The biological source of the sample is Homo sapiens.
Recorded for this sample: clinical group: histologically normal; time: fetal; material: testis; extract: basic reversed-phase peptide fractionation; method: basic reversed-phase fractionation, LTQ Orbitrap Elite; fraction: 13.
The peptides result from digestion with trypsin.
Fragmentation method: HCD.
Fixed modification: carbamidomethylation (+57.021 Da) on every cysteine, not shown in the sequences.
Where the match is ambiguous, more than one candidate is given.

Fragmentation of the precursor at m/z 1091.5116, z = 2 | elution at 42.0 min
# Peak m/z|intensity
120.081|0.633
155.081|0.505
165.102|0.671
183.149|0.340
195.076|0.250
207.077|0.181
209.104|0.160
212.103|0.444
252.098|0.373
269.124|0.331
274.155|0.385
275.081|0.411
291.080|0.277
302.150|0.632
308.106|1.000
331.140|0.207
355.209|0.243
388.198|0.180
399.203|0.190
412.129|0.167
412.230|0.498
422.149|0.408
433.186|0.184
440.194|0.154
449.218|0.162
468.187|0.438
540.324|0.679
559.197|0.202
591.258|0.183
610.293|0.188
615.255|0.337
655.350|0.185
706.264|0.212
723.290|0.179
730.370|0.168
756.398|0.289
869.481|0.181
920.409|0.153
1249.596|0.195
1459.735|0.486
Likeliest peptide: FCNPGFPIGCYITDKGHAK 0.99
Modified residues: only the fixed ones; Theoretical neutral mass: 2181.0136 Da; Species: Homo sapiens; Neutral mass: 2181.009 Da
Assigned peaks: 308.106 (b(2)) | 540.324 (y(5)) | 120.081 (imm(F)) | 302.150 (int. PGF) | 155.081 (int. PG) | 412.230 (y(4)) | 1459.735 (y(13)) | 212.103 (int. NP) | 275.081 (int. CN) | 422.149 (b(3)) | 269.124 (int. NPG) | 756.398 (y(7)) | 355.209 (y(3)) | 706.264 (b(6)-NH3) | 559.197 (b(5)-NH3) | 1249.596 (y(11)) | 399.203 (int. PGFP) | 655.350 (y(6)) | 591.258 (int. PIGCY) | 869.481 (y(8)) | 723.290 (b(6)) | 730.370 (y(13)++) | 209.104 (int. HA)